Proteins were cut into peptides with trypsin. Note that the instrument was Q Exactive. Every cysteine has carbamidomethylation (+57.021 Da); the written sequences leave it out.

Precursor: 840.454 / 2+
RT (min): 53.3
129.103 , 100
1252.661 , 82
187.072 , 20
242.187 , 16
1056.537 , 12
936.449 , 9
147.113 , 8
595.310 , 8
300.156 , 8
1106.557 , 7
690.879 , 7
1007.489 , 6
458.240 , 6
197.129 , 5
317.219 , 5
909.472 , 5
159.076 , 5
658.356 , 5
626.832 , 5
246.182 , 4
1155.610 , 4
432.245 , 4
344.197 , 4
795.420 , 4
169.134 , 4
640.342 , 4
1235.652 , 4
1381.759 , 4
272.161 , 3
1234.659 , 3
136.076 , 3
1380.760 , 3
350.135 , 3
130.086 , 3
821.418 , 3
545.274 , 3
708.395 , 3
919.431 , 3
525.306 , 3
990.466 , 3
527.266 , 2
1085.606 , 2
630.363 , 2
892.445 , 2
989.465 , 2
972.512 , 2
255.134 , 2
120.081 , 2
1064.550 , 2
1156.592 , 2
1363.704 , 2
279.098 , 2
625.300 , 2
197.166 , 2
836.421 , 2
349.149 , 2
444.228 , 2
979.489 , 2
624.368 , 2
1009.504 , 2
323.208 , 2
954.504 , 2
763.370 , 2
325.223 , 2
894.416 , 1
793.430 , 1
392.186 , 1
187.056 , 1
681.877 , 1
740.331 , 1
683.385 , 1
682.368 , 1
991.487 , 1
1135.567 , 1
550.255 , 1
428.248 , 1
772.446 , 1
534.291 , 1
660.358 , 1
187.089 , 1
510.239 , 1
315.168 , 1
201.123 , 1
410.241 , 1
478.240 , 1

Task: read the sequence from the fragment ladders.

With m/z 840.454 and charge 2+, the precursor has a neutral mass of 1678.893 Da.

y ladder, starting at 19.018 for water plus a proton, read from the C-terminus:
y1 147.113: +128.095 = K
y2 246.182: +99.069 = V
y3 317.219: +71.037 = A
y4 432.245: +115.026 = D
y5 595.310: +163.065 = Y
y6 708.395: +113.085 = L/I
y7 795.420: +87.025 = S
y8 909.472: +114.052 = N
y9 1056.537: +147.065 = F
y10 1155.610: +99.073 = V
y11 1252.661: +97.051 = P
y12 1380.760: +128.099 = K
Last y -> MH+ (whole peptide): 299.14 = a gap (residues unknown)

Reading the b ions from the N-terminus, with a proton (1.007) as the start:
b? 187.072: +186.065 = possibly W, or A + D, or E + G
b? 300.156: +113.084 = L/I
b? 428.248: +128.092 = K
b? 525.306: +97.058 = P
b? 624.368: +99.062 = V
b? 972.512: +348.144 = a gap (residues unknown)
b? 1085.606: +113.094 = L/I
b? 1363.704: +278.098 = possibly D + Y, or F + M
Spacing between the final b ion and MH+ minus water: 298.19 = a gap (residues unknown)

These singly charged ions give only part of the sequence: <gap 186.065>LKPVFNSLYDAVK. Mass does not tell L from I, so L stands for either.

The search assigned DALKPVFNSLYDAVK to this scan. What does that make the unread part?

Gap 186.065 -> DA (186.064)
Total: 1678.893 Da calculated, 1678.893 Da from the precursor.

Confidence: 99%
What each peak is: 120.081 [immonium F]; 129.103 [y1-H2O]; 130.086 [y1-NH3]; 136.076 [immonium Y]; 147.113 [y1]; 159.076 [a2]; 169.134 [PV-CO internal]; 187.072 [b2]; 197.129 [PV internal]; 201.123 [SL internal]; 242.187 [LK internal]; 246.182 [y2]; 272.161 [a3]; 279.098 [YD internal]; 300.156 [b3]; 315.168 [NSL internal]; 317.219 [y3]; 325.223 [KPV internal]; 344.197 [PVF internal]; 349.149 [FNS internal]; 350.135 [YDA internal]; 410.241 [b4-H2O]; 428.248 [b4]; 432.245 [y4]; 458.240 [PVFN internal]; 525.306 [b5]; 534.291 [b10-H2O 2+]; 545.274 [PVFNS internal]; 595.310 [y5]; 624.368 [b6]; 626.832 [y11 2+]; 658.356 [PVFNSL internal]; 681.877 [y12-H2O 2+]; 682.368 [y12-NH3 2+]; 690.879 [y12 2+]; 708.395 [y6]; 795.420 [y7]; 892.445 [y8-NH3]; 909.472 [y8]; 954.504 [b9-H2O]; 972.512 [b9]; 1056.537 [y9]; 1085.606 [b10]; 1155.610 [y10]; 1234.659 [y11-H2O]; 1235.652 [y11-NH3]; 1252.661 [y11]; 1363.704 [b12]; 1380.760 [y12]; 1381.759 [y12 M+1]